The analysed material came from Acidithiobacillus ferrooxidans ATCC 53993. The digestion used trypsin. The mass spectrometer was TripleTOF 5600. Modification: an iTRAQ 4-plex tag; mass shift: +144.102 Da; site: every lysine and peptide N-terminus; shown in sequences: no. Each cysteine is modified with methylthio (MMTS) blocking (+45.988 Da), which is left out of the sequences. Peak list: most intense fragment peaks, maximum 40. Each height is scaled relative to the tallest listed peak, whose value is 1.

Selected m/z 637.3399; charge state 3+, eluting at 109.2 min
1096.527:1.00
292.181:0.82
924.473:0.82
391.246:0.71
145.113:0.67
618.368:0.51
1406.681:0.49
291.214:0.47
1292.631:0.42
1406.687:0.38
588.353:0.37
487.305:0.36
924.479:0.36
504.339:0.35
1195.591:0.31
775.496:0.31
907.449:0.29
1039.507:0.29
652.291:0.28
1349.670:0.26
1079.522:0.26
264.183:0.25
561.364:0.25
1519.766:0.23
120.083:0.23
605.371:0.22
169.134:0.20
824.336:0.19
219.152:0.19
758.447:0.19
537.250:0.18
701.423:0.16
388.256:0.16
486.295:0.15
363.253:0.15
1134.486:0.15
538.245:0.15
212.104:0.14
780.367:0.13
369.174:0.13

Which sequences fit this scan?
FVIGGPVGDCGLTGRK - almost certain

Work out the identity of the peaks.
{"imm(F)": 120.083, "a1": 264.183, "y1": 291.214, "b1": 292.181, "a2": 363.253, "internal-PVGD": 369.174, "y6^2+": 388.256, "b2": 391.246, "y3-NH3": 487.305, "b3": 504.339, "y4-NH3": 588.353, "y4": 605.371, "b5": 618.368, "y6-NH3": 758.447, "y6": 775.496, "y7-NH3": 907.449, "y7": 924.479, "y8": 1039.507, "y9-NH3": 1079.522, "y9": 1096.527, "y10": 1195.591, "y11": 1292.631, "y12": 1349.670, "b13": 1406.687, "y14": 1519.766}

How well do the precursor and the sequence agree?
Theoretical m/z = 637.3459, thus error = -9.3 ppm.

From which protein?
S-adenosylmethionine synthase (metK, B5EN11), residues 234 to 249.

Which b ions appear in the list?
b1, b2, b3, b5 and b13.